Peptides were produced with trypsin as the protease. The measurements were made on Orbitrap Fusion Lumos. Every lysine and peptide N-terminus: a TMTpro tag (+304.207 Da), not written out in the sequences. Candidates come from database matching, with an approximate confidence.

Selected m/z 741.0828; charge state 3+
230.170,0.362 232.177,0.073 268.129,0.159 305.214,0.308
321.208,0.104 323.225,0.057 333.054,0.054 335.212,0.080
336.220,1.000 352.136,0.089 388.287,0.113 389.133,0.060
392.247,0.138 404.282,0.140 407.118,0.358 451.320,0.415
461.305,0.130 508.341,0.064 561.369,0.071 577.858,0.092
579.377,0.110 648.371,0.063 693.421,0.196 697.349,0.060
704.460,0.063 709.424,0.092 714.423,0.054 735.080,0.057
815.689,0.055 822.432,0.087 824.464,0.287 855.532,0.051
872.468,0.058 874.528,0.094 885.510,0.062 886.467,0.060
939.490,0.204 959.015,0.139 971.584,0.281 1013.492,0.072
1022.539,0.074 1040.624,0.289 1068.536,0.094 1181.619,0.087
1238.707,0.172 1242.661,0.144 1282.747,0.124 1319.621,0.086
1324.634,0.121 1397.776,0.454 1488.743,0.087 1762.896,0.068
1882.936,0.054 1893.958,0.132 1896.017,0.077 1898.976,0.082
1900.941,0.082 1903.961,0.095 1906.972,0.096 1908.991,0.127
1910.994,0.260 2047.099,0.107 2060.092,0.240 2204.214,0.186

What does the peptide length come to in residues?
Length: 11 residues.

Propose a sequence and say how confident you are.
* SSKELEDMNQK (99%)

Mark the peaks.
[(451.320, "y1"), (579.377, "y2"), (693.421, "y3"), (824.464, "y4"), (939.490, "y5"), (1068.536, "y6"), (1181.619, "y7"), (392.247, "b1"), (1040.624, "b4"), (1282.747, "b6"), (1397.776, "b7"), (561.369, "y2-H2O"), (735.080, "precursor-H2O^3"), (305.214, "cleaved tag")]

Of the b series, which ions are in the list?
b1, b4, b6 and b7.

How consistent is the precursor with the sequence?
We calculate m/z 741.0820, so the error is +1.1 ppm.